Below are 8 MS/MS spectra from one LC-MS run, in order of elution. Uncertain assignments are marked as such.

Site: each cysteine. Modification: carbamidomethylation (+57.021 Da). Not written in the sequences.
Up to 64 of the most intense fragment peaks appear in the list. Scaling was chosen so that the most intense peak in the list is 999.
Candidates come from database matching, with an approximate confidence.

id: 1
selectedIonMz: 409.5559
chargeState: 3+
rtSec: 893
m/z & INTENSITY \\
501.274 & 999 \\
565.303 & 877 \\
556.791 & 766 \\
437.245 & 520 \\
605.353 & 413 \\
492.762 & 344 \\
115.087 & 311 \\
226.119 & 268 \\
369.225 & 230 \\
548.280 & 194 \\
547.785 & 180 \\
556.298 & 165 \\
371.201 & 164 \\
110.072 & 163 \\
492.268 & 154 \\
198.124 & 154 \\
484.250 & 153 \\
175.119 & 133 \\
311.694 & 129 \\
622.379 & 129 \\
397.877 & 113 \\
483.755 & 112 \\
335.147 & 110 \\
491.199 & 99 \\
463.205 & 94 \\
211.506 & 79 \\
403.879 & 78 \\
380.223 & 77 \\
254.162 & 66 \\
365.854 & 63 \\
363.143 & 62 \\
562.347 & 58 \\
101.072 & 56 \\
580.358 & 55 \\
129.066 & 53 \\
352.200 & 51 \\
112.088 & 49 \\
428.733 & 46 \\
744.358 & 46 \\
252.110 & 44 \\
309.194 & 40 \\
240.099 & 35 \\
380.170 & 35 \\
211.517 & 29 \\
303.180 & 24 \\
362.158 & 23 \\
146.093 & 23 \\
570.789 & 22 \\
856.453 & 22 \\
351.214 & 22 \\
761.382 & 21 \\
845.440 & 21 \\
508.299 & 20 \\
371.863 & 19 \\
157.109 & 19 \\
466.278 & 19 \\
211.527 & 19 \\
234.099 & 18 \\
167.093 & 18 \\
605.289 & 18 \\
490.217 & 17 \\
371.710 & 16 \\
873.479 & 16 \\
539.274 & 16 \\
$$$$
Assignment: PQQGGHPRPPR
Reliability: confident, 99%
Alternative assignments: none
Mods: none
Protein: Salivary acidic proline-rich phosphoprotein 1/2 (PRH1, P02810)
Protein's organism: Homo sapiens
Peak annotations:
* 101.072 = Q immonium
* 110.072 = H immonium
* 112.088 = R-NH3 immonium
* 157.109 = y1-H2O
* 175.119 = y1
* 198.124 = a2
* 226.119 = b2
* 252.110 = int GGH
* 254.162 = y2-H2O
* 303.180 = y5-NH3^2+
* 311.694 = y5^2+
* 351.214 = y3-H2O
* 352.200 = y3-NH3
* 369.225 = y3
* 371.710 = y6-NH3^2+
* 380.170 = int QGGH
* 380.223 = y6^2+
* 403.879 = precursor-NH3^3+
* 428.733 = y8-NH3^2+
* 437.245 = y8^2+
* 492.762 = y9-NH3^2+
* 501.274 = y9^2+
* 508.299 = y4-NH3
* 556.791 = y10-NH3^2+
* 565.303 = y10^2+
* 605.353 = y5-NH3
* 622.379 = y5
* 856.453 = y8-NH3
* 873.479 = y8

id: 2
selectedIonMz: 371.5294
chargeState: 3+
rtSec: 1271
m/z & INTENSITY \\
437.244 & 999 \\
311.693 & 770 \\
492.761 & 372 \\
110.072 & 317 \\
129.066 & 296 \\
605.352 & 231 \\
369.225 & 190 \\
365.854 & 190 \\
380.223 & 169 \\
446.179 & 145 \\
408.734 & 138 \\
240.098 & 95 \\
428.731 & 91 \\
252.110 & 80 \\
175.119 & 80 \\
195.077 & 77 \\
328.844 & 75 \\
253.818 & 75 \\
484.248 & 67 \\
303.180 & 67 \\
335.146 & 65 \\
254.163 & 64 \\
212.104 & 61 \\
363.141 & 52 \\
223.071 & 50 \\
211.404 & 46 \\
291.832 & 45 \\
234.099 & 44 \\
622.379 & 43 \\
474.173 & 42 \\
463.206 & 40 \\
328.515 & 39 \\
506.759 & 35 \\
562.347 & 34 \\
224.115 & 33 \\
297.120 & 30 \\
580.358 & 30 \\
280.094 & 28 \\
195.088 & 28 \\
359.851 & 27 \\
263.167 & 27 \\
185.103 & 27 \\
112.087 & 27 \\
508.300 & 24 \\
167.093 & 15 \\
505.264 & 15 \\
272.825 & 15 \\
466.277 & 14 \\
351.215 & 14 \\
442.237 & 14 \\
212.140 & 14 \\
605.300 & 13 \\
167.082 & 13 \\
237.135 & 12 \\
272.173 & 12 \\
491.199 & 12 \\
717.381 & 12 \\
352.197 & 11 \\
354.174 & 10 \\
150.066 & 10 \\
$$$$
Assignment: [Gln->pyro-Glu]-QQGGHPRPPR
Reliability: confident, 99%
Alternative assignments: none
Mods: cyclisation to pyroglutamate on the N-terminus
Protein: Salivary acidic proline-rich phosphoprotein 1/2 (PRH1, P02810)
Protein's organism: Homo sapiens
Peak annotations:
* 110.072 = H immonium
* 112.087 = R-NH3 immonium
* 167.093 = int GH-CO
* 175.119 = y1
* 195.088 = int GH
* 212.104 = a2
* 223.071 = b2-NH3
* 240.098 = b2
* 252.110 = int GGH
* 254.163 = y2-H2O
* 263.167 = y4^2+
* 272.173 = y2
* 272.825 = y7^3+
* 280.094 = b3-NH3
* 291.832 = y8^3+
* 297.120 = b3
* 303.180 = y5-NH3^2+
* 311.693 = y5^2+
* 351.215 = y3-H2O
* 352.197 = y3-NH3
* 365.854 = precursor-NH3^3+
* 369.225 = y3
* 380.223 = y6^2+
* 408.734 = y7^2+
* 428.731 = y8-NH3^2+
* 437.244 = y8^2+
* 463.206 = a5
* 474.173 = b5-NH3
* 491.199 = b5
* 492.761 = y9-NH3^2+
* 508.300 = y4-NH3
* 605.352 = y5-NH3
* 622.379 = y5

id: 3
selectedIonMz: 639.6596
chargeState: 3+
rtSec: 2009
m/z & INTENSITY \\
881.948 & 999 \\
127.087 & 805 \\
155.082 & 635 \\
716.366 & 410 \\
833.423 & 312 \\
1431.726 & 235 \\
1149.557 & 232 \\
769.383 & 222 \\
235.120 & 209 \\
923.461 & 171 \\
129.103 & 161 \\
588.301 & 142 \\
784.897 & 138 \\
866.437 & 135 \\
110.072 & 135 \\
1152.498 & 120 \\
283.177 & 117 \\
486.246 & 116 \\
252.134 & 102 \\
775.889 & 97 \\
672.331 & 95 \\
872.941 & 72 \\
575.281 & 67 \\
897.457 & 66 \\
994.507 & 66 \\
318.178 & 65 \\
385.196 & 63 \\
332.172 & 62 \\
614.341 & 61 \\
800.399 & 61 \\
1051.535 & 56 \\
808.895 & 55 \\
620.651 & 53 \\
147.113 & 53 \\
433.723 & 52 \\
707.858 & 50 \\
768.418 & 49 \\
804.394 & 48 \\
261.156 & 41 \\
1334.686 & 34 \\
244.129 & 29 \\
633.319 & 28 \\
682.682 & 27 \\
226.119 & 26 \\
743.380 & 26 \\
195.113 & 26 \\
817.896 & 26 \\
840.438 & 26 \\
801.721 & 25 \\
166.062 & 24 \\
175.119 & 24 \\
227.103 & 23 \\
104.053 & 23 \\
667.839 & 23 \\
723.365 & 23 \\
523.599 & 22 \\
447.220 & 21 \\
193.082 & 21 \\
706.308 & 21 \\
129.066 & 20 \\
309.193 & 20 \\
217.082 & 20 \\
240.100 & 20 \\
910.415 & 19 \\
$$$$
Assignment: GPPPHPGKPEGPPPQEGNK
Reliability: confident, 99%
Alternative assignments: none
Mods: none
Protein: Basic salivary proline-rich protein 4 (PRB4, P10163)
Protein's organism: Homo sapiens
Peak annotations:
* 110.072 = H immonium
* 127.087 = a2
* 129.103 = y1-H2O
* 147.113 = y1
* 155.082 = b2
* 195.113 = int PP
* 226.119 = int PQ
* 227.103 = int PE
* 235.120 = int PH
* 244.129 = y2-NH3
* 252.134 = b3
* 261.156 = y2
* 283.177 = int PGK
* 318.178 = y3
* 332.172 = int PPH
* 385.196 = y7^2+
* 433.723 = y8^2+
* 447.220 = y4
* 486.246 = b5
* 575.281 = y5
* 588.301 = y17^3+
* 614.341 = int PPHPGK
* 620.651 = y18^3+
* 667.839 = y13^2+
* 672.331 = y6
* 707.858 = y14-NH3^2+
* 716.366 = y14^2+
* 768.418 = b8
* 769.383 = y7
* 775.889 = y15-H2O^2+
* 784.897 = y15^2+
* 800.399 = b16^2+
* 833.423 = y16^2+
* 866.437 = y8
* 872.941 = y17-H2O^2+
* 881.948 = y17^2+
* 923.461 = y9
* 994.507 = b10
* 1051.535 = b11
* 1149.557 = y11
* 1431.726 = y14

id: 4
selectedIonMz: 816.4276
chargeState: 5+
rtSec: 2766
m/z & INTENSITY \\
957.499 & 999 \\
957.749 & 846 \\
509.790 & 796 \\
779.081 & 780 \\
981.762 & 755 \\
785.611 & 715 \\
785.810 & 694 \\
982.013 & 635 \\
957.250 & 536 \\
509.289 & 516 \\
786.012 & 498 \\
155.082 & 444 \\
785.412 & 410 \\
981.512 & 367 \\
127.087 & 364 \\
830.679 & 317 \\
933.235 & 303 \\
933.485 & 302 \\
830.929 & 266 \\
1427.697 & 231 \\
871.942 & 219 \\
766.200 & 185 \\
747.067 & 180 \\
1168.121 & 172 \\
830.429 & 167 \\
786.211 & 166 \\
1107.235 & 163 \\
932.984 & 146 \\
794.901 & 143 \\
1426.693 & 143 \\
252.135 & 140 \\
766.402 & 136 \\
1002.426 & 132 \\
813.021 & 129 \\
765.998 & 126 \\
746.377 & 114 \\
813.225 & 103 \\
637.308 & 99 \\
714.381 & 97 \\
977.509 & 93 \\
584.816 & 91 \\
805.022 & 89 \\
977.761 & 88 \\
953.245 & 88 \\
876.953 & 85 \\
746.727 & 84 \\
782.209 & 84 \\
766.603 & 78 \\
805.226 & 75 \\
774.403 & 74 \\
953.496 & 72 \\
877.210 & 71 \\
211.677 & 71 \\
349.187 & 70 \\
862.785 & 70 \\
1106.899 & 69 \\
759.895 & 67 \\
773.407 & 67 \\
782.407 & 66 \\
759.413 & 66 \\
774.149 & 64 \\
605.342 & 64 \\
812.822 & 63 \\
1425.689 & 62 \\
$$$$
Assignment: GPPPPQGKPQGPPQQGGHPPPPQGRPQGPPQQGGHPRPPR isolated at M+1
Reliability: possible, 60%
Alternative assignments: none
Peak annotations:
* 127.087 = a2
* 155.082 = b2
* 252.135 = b3
* 349.187 = b4
* 714.381 = y20^3+
* 746.727 = y21^3+
* 747.067 = y21^3+ isotope
* 759.413 = b8
* 765.998 = y37^5+
* 766.200 = y37^5+ isotope
* 766.402 = y37^5+ 2nd isotope
* 766.603 = y37^5+ 3rd isotope
* 779.081 = y22^3+
* 785.412 = y38^5+
* 785.611 = y38^5+ isotope
* 785.810 = y38^5+ 2nd isotope
* 786.012 = y38^5+ 3rd isotope
* 794.901 = b17-NH3^2+
* 812.822 = precursor-NH3^5+
* 813.021 = precursor-NH3^5+ isotope
* 813.225 = precursor-NH3^5+ 2nd isotope
* 862.785 = y25^3+
* 871.942 = b18^2+
* 1106.899 = b34^3+
* 1107.235 = b34^3+ isotope
* 1168.121 = y22^2+

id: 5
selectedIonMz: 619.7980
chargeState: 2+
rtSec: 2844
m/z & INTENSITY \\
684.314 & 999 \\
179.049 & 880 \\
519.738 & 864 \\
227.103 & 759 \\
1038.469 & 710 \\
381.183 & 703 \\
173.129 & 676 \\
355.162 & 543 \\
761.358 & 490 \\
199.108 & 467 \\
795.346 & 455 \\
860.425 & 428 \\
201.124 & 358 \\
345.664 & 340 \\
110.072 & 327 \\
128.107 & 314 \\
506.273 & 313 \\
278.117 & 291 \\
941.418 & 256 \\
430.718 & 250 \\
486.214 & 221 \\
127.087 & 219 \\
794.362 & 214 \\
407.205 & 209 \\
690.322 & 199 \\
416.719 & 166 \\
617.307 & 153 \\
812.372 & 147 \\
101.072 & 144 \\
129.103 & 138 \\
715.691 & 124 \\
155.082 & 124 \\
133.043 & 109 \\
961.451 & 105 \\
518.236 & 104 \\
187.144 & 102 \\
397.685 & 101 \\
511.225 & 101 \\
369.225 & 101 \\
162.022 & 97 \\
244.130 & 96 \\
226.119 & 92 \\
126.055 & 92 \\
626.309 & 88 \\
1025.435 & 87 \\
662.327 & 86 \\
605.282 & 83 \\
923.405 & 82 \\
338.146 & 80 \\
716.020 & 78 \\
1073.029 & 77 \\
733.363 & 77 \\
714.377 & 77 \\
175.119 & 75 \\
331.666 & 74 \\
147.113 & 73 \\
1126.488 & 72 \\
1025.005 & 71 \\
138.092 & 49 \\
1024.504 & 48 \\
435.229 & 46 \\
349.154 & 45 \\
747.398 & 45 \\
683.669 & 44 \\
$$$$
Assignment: VTPEQPTHAVC
Reliability: confident, 99%
Alternative assignments: none
Mods: only the fixed ones
Protein: Protein-arginine deiminase type-4 (PADI4, Q9UM07)
Protein's organism: Homo sapiens
Peak annotations:
* 101.072 = Q immonium
* 110.072 = H immonium
* 133.043 = C(cam) immonium
* 173.129 = a2
* 179.049 = y1
* 199.108 = int TP
* 201.124 = b2
* 226.119 = int QP
* 227.103 = int PE
* 278.117 = y2
* 349.154 = y3
* 355.162 = int PEQ
* 397.685 = y7-H2O^2+
* 407.205 = int PTHA
* 486.214 = y4
* 506.273 = int PTHAV
* 511.225 = y9-NH3^2+
* 519.738 = y9^2+
* 684.314 = y6
* 690.322 = int PEQPTH
* 794.362 = y7-H2O
* 795.346 = y7-NH3
* 812.372 = y7
* 923.405 = y8-H2O
* 941.418 = y8
* 1038.469 = y9

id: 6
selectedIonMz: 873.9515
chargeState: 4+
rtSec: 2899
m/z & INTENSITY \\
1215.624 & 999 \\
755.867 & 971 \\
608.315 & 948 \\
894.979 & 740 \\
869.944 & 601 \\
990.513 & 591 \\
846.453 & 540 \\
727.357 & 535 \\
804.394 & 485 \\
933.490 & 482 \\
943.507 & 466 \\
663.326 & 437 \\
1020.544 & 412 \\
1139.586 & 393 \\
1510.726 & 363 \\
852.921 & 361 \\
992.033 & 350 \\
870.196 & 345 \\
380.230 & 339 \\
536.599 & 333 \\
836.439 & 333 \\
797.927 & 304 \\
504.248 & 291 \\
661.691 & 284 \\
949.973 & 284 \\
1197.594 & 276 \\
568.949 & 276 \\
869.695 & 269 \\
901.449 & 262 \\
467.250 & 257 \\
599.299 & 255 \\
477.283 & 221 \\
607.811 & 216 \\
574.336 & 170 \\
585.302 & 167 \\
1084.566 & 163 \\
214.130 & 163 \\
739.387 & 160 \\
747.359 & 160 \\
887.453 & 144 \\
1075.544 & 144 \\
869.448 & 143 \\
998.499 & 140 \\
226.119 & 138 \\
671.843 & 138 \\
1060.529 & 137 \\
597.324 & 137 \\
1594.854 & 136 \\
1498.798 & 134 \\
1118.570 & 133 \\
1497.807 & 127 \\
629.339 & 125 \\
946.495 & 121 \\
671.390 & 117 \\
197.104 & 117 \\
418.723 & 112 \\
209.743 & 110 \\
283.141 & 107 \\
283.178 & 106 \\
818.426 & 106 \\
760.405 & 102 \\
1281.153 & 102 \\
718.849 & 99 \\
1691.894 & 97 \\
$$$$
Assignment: GRPQGPPQQGGHQQGPPPPPPGKPQGPPPQGGRPQ
Reliability: confident, 99%
Alternative assignments: none
Mods: none
Protein: Salivary acidic proline-rich phosphoprotein 1/2 (PRH1, P02810)
Protein's organism: Homo sapiens
Peak annotations:
* 197.104 = b2-NH3
* 214.130 = b2
* 226.119 = y2-H2O
* 283.141 = int PQG
* 283.178 = int PGK
* 380.230 = int PPGK
* 418.723 = y8^2+
* 467.250 = y9^2+
* 477.283 = int PPPGK
* 504.248 = b15^3+
* 536.599 = b16^3+
* 568.949 = b17^3+
* 574.336 = int PPPPGK
* 599.299 = b12^2+
* 608.315 = y12^2+
* 629.339 = y19^3+
* 661.691 = y20^3+
* 663.326 = b13^2+
* 718.849 = b14-NH3^2+
* 727.357 = b14^2+
* 739.387 = y7
* 747.359 = b15-NH3^2+
* 755.867 = b15^2+
* 797.927 = y16^2+
* 804.394 = b16^2+
* 818.426 = b8
* 836.439 = y8
* 846.453 = y17^2+
* 852.921 = b17^2+
* 869.448 = precursor-H2O^4+
* 869.695 = precursor-NH3^4+
* 869.944 = precursor-NH3^4+ isotope
* 870.196 = precursor-NH3^4+ 2nd isotope
* 894.979 = y18^2+
* 901.449 = b18^2+
* 933.490 = y9
* 943.507 = y19^2+
* 946.495 = b9
* 949.973 = b19^2+
* 990.513 = y10
* 992.033 = y20^2+
* 998.499 = b20^2+
* 1020.544 = y21^2+
* 1060.529 = b11
* 1075.544 = b22^2+
* 1084.566 = y22^2+
* 1118.570 = y11
* 1139.586 = b23^2+
* 1197.594 = b12
* 1215.624 = y12
* 1497.807 = y15
* 1498.798 = y15 isotope
* 1510.726 = b15
* 1594.854 = y16
* 1691.894 = y17

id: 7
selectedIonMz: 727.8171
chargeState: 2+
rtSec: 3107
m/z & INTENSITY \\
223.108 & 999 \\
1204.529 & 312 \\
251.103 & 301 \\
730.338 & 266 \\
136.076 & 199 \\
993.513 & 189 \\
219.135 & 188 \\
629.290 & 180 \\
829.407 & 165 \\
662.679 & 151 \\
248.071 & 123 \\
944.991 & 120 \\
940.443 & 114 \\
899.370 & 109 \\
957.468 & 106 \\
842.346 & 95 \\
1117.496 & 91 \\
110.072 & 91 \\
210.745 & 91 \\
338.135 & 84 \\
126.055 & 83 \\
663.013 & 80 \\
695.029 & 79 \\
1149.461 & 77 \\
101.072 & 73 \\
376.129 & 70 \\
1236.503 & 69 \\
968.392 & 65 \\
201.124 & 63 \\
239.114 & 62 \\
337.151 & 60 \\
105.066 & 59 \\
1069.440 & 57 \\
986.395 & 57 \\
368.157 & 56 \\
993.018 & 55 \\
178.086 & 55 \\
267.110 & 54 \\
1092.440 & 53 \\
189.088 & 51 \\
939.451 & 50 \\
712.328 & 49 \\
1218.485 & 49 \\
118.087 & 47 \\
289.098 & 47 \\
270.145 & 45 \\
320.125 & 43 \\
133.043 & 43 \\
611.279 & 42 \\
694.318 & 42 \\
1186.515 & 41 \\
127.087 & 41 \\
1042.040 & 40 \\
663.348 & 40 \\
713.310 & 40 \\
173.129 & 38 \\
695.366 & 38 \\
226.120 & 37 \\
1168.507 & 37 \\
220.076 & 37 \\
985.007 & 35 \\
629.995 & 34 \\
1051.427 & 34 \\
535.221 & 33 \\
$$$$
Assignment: SYSCQVTHEGSTV
Reliability: confident, 99%
Alternative assignments: none
Mods: only the fixed ones
Peak annotations:
* 101.072 = Q immonium
* 110.072 = H immonium
* 118.087 = y1
* 133.043 = C(cam) immonium
* 136.076 = Y immonium
* 189.088 = int ST
* 201.124 = y2-H2O
* 219.135 = y2
* 220.076 = int SC-CO
* 223.108 = a2
* 239.114 = int TH
* 248.071 = int SC
* 251.103 = b2
* 267.110 = int HE
* 289.098 = int CQ
* 320.125 = b3-H2O
* 338.135 = b3
* 368.157 = int THE
* 376.129 = int SCQ
* 611.279 = y6-H2O
* 629.290 = y6
* 712.328 = y7-H2O
* 730.338 = y7
* 829.407 = y8
* 939.451 = y9-H2O
* 940.443 = y9-NH3
* 957.468 = y9
* 1092.440 = b9
* 1117.496 = y10
* 1149.461 = b10
* 1186.515 = y11-H2O
* 1204.529 = y11
* 1218.485 = b11-H2O
* 1236.503 = b11

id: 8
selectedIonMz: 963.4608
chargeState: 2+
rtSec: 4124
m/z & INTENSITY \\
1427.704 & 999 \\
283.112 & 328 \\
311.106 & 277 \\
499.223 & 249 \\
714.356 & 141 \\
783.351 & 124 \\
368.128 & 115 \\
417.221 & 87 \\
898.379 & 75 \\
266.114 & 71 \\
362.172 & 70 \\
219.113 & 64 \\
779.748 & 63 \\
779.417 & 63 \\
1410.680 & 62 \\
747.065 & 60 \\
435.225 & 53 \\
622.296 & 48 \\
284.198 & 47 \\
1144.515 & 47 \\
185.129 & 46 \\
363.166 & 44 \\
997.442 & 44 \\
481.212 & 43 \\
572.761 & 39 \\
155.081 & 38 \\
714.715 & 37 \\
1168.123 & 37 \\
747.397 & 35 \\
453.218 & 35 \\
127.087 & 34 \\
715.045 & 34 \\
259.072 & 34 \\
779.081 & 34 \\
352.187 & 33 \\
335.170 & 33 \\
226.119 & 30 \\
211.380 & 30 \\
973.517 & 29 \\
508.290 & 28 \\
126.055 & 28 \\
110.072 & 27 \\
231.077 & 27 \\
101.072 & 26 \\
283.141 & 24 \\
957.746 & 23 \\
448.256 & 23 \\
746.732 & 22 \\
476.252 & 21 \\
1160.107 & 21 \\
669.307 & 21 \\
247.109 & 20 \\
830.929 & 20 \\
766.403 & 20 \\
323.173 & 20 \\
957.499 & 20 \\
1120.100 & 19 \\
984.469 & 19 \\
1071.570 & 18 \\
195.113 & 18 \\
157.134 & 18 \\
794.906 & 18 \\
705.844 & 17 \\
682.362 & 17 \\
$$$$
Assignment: [Carbamyl]-PSDRALVFVDNHDNQR
Reliability: probable, 90%
Alternative assignments: none
Mods: carbamylation on the N-terminus
Peak annotations:
* 101.072 = Q immonium
* 110.072 = H immonium
* 157.134 = int AL-CO
* 185.129 = int AL
* 284.198 = int ALV
* 362.172 = int FVD
* 417.221 = y3
* 481.212 = b4-H2O
* 499.223 = b4
* 572.761 = y9^2+
* 622.296 = y10^2+
* 669.307 = y5
* 705.844 = y12-NH3^2+
* 714.356 = y12^2+
* 783.351 = y6
* 898.379 = y7
* 997.442 = y8
* 1144.515 = y9
* 1410.680 = y12-NH3
* 1427.704 = y12

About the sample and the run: Derived from Homo sapiens. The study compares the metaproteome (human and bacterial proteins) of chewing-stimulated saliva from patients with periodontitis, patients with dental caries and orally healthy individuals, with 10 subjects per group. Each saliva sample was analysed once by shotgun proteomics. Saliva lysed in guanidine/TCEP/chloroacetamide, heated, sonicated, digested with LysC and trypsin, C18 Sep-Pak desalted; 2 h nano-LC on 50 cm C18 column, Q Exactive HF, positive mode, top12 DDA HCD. Experimental condition: material: stimulated saliva; extract: LysC and trypsin digest; method: nano-LC C18 reversed phase, Q Exactive HF, top12 DDA HCD. The method of fragmentation was HCD.